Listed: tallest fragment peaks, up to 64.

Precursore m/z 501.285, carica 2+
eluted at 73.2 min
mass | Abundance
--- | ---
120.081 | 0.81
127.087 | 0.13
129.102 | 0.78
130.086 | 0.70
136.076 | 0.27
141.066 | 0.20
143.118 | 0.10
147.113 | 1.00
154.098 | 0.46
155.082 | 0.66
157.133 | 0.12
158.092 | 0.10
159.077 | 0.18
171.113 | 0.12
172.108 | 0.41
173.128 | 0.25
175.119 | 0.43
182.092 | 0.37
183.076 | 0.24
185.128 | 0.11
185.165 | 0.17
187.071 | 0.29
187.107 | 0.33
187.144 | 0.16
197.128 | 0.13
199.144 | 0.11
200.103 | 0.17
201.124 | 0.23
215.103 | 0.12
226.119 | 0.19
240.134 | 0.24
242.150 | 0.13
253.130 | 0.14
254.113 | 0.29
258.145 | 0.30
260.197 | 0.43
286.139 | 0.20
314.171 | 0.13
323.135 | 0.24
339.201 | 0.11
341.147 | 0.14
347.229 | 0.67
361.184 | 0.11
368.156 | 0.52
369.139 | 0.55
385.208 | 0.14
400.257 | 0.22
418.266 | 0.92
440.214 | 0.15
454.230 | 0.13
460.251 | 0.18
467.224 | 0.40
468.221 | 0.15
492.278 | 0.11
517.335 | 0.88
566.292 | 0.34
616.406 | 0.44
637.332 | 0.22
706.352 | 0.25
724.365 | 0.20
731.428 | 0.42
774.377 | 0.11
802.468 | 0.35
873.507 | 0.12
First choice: QAADVVASLK (99%)
Mods: none
Matched intensity: 72%
Cleavages seen: 9 of 9
Order not shown by the fragments: none
Fragment ions: 147.113 is y1 +K, 260.197 is y2 +L, 347.229 is y3 +S, 418.266 is y4 +A, 517.335 is y5 +V, 616.406 is y6 +V, 731.428 is y7 +D, 802.468 is y8 +A, 873.507 is y9 +A, 200.103 is b2 +QA, 129.102 is y1-H2O, 130.086 is y1-NH3, 400.257 is y4-H2O, 182.092 is b2-H2O, 183.076 is b2-NH3, 253.130 is b3-H2O, 254.113 is b3-NH3, 368.156 is b4-H2O, 369.139 is b4-NH3, 467.224 is b5-H2O, 566.292 is b6-H2O, 637.332 is b7-H2O, 724.365 is b8-H2O, 172.108 is a2, 492.278 is precursor-H2O++, 141.066 is int AS-H2O, 143.118 is int VA-CO, 159.077 is int AS, 171.113 is int VA, 173.128 is int SL-CO, 187.071 is int AD, 187.107 is int DV-CO, 199.144 is int VV, 201.124 is int SL, 215.103 is int DV, 240.134 is int VAS-H2O, 258.145 is int VAS, 286.139 is int ADV, 314.171 is int DVV, 385.208 is int ADVV

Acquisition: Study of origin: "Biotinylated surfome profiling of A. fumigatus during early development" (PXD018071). The sample analysed here came from Aspergillus fumigatus CEA10. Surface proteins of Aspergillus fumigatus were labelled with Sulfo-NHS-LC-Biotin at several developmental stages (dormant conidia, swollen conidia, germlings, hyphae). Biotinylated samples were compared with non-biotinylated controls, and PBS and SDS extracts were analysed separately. Experimental condition: strain: CEA10; extract: SDS buffer extract. Protease used: trypsin. Mass spectrometer used: Q Exactive HF.